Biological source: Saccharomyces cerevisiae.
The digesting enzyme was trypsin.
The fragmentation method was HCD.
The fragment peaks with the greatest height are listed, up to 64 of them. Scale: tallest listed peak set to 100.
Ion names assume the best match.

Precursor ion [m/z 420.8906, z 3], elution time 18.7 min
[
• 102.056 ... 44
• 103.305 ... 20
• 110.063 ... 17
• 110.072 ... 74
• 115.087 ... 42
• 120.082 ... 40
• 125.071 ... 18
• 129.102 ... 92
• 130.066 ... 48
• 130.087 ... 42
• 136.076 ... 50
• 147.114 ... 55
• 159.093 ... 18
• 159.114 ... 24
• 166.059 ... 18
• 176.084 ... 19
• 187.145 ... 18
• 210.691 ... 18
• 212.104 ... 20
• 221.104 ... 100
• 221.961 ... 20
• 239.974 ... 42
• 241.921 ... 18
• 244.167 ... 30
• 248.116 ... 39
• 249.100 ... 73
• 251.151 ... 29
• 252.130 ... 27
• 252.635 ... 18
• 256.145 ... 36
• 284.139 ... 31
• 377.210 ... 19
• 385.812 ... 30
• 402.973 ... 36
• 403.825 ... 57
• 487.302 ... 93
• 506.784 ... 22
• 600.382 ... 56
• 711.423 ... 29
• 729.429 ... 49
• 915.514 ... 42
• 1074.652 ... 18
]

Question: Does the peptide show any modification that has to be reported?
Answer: Yes, it has cyclisation to pyroglutamate on the N-terminus.

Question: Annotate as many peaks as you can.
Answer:
147.114	y1
244.167	y2
487.302	y4
600.382	y5
729.429	y6
915.514	y7
506.784	y8^2+
249.100	b2
129.102	y1-H2O
130.087	y1-NH3
711.423	y6-H2O
221.104	a2
256.145	internal PW-CO
284.139	internal PW
102.056	Imm-E
110.072	Imm-H
159.093	Imm-W

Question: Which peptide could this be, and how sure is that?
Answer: [Gln->pyro-Glu]-QHPWELSRPK (99%)